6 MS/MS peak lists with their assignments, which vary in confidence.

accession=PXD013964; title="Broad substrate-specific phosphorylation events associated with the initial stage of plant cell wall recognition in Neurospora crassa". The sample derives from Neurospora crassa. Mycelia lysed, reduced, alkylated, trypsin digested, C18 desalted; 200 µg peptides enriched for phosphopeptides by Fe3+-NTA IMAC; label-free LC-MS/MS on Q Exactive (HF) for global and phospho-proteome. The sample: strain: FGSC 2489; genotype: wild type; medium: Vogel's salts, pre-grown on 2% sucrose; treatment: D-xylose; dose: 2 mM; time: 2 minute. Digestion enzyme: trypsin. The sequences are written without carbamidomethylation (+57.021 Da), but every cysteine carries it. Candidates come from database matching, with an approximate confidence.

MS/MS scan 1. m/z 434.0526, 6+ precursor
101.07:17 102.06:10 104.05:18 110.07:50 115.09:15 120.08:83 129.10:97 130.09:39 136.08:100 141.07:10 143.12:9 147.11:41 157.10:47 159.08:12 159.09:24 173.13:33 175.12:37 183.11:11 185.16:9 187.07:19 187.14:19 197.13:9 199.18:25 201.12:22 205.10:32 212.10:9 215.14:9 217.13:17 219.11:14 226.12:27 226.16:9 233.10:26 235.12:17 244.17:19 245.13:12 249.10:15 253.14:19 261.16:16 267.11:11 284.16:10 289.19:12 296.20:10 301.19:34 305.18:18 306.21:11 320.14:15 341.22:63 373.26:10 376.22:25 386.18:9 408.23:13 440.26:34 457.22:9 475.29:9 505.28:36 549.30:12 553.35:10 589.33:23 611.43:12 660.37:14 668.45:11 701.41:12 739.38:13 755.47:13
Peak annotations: y1 147.11; y2 261.16; y3 408.23; y4 505.28; y4++ 253.14; y6 739.38; b2 233.10; y1-H2O 129.10; y1-NH3 130.09; a2 205.10; internal PQIKPH 701.41; imm. Q 101.07; imm. E 102.06; imm. M 104.05; imm. H 110.07; imm. F 120.08; imm. Y 136.08
Sequences that fit:
1. TMNPNYMEHKFPQIKPHPFNK at M+1: moderate, 80%

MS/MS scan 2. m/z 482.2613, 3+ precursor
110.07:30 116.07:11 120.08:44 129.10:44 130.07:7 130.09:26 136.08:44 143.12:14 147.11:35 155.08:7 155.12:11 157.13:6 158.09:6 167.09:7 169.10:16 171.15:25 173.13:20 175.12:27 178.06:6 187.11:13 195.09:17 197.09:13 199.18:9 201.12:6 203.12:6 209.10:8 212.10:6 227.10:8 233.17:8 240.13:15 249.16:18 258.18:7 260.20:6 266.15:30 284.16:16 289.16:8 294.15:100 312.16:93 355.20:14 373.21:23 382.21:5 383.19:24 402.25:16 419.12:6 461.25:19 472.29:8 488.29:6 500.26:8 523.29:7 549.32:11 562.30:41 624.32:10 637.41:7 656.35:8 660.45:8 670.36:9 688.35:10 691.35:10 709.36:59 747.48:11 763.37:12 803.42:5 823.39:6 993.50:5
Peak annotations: y1 175.12; y2 289.16; y3 402.25; y4 549.32; y6 823.39; y8 993.50; y1-NH3 158.09; imm. H 110.07; imm. F 120.08
Sequences that fit:
1. IKAHGINCFINR at M+2: strong, 90%
Modified residues: only the fixed ones | Matched intensity: 14% | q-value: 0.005

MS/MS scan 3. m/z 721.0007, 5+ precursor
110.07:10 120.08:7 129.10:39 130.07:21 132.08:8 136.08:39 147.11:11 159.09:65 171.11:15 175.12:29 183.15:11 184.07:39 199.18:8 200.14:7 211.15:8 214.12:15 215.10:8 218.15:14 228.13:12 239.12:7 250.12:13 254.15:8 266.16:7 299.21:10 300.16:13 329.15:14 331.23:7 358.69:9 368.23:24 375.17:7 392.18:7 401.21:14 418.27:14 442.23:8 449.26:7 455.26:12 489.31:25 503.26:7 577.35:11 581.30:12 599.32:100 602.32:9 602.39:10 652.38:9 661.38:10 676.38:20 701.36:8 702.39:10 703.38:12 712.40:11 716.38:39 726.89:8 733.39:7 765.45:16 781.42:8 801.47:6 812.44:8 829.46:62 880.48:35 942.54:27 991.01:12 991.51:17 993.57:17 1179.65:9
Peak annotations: y1 147.11; y2 218.15; y3 331.23; y4 418.27; y5 489.31; y6 602.39; y7 765.45; y8 880.48; y9 993.57; y10 1179.65; b4 503.26; b5 602.32; b6 716.38; b6++ 358.69; b7 829.46; b8 942.54; y1-H2O 129.10; y2-H2O 200.14; a7 801.47; internal LG 171.11; internal PI-CO 183.15; internal PI 211.15; internal NV 214.12; internal VD 215.10; internal NL 228.13; internal TH 239.12; internal HK 266.16; internal GGVD 329.15; internal PYN 375.17; internal LDY 392.18; internal PITHK 577.35; internal PYNVNL 701.36; imm. H 110.07; imm. Y 136.08; imm. W 159.09
Sequences that fit:
1. KPYNVNLLLGGVDPITHKPSLYWLDYLASLAK at M+2: strong, 90%
Modified residues: none | Matched intensity: 57% | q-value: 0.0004

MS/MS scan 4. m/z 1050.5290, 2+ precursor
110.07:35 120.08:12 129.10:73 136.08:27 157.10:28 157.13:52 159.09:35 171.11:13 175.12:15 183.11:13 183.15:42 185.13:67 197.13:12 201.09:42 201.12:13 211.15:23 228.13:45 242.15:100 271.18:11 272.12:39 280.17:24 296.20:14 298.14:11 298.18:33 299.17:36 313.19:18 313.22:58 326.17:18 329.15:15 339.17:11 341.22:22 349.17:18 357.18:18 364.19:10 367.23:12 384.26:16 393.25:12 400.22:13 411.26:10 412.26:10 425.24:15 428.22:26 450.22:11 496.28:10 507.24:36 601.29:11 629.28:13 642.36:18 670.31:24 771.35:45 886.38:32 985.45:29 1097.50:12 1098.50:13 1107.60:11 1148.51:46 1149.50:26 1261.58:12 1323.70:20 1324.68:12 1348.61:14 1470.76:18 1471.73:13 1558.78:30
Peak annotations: y1 175.12; y10 1107.60; y12 1323.70; y13 1470.76; b5 629.28; a5 601.29; imm. H 110.07; imm. F 120.08; imm. Y 136.08; imm. W 159.09
Sequences that fit:
1. AAWYHFSETGQILSAVYR at M+1: weak, 45%

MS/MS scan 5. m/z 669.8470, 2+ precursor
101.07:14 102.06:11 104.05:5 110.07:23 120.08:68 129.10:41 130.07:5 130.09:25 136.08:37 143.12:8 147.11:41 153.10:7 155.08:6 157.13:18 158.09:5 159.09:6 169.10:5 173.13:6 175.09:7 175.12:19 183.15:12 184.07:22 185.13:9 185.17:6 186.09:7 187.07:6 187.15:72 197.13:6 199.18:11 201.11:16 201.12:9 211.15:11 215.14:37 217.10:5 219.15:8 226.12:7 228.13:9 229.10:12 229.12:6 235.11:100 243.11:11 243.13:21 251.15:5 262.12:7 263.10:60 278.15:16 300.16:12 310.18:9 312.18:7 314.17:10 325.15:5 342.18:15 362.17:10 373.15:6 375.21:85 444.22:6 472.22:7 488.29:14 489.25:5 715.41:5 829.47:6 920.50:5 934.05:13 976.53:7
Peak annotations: y1 147.11; y2 278.15; y3 375.21; y4 488.29; y9 976.53; b2 263.10; b3 362.17; y1-H2O 129.10; y1-NH3 130.09; a2 235.11; internal NA-CO 158.09; internal IP-CO 183.15; internal NA 186.09; internal PM-CO 201.11; internal IP 211.15; internal AGV 228.13; internal PM 229.10; internal NAG 243.11; internal FN 262.12; internal NAGV 342.18; imm. M 104.05; imm. F 120.08
Sequences that fit:
1. DFVFNAGVIPMK at M+1: very strong, 99%
Modified residues: none | Matched intensity: 53% | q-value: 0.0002

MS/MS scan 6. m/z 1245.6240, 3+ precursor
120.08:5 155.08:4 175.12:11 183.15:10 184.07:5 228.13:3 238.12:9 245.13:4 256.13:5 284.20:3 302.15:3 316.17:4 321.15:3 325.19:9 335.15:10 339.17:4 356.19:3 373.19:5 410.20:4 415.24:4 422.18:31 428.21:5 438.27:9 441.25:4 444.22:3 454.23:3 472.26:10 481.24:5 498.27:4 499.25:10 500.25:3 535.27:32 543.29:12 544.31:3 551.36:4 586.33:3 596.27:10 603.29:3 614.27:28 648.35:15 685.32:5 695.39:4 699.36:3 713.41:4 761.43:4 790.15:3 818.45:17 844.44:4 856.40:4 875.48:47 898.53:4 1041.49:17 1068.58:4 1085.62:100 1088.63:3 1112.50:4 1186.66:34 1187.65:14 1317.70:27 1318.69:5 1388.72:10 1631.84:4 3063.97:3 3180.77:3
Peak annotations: y1 175.12; y2 335.15; y3 422.18; y4 535.27; y5 648.35; y6 761.43; y7 818.45; y8 875.48; y10 1085.62; y11 1186.66; y12 1317.70; y13 1388.72; y15 1631.84; b6 543.29; b8 713.41; b9 844.44; y5-NH3++ 316.17; y10-NH3 1068.58; b8-H2O 695.39; internal GP 155.08; internal IGG 228.13; internal PGT-H2O 238.12; internal PF 245.13; internal PGT 256.13; internal GLI 284.20; internal GPF 302.15; internal PIGG 325.19; internal AGPF 373.19; internal PFAV 415.24; internal IENA 428.21; internal PIGGL 438.27; internal PGTTAA 499.25; imm. F 120.08
Sequences that fit:
1. GLAGPFAVMAQNFAPGTTAADIENAMTPIGGLILSCR at M+2: moderate, 70%
2. GLAGPFAVMAQN[+0.9840]FAPGTTAADIENAMTPIGGLILSCR at M+1: very weak, 15%